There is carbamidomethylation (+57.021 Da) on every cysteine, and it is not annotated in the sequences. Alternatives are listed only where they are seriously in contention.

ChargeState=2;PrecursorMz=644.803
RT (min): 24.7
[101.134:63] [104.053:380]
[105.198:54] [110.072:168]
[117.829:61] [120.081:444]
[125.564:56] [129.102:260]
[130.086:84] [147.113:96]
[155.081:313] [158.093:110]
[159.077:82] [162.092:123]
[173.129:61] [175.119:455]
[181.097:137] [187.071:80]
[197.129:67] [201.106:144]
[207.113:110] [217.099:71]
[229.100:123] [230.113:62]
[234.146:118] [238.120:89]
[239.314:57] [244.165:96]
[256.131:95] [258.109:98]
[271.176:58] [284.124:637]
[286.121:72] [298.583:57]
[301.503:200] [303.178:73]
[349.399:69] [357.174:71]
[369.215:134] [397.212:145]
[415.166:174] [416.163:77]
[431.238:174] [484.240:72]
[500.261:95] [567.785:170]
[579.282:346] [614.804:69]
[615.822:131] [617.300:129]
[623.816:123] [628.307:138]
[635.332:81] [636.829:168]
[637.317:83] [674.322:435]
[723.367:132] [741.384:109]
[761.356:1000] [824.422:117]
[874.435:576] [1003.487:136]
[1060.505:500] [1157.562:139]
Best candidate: MPGELSGGEQQR [0.99]
Modifications: none
Elemental formula: C51H85N17O20S
Share of listed intensity explained: 58%
Backbone bonds with an ion: 10 of 11
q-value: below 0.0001
Order not fixed by the main ion series: G8-E9
Assigned peaks: 175.119 y1; 303.178 y2; 431.238 y3; 617.300 y5; 674.322 y6; 761.356 y7; 874.435 y8; 1003.487 y9; 1060.505 y10; 1157.562 y11; 579.282 y11^2; 229.100 b2; 286.121 b3; 415.166 b4; 158.093 y1-NH3; 201.106 a2; 155.081 int PG; 159.077 int GE-CO; 187.071 int GE; 230.113 int EQ-CO; 258.109 int EQ; 284.124 int PGE; 484.240 int PGELS; 104.053 Imm-M

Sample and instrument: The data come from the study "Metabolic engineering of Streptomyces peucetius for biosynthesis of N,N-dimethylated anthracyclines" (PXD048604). Taxon: Streptomyces peucetius subsp. caesius. Enzyme: trypsin. Measured on Q Exactive HF (HCD).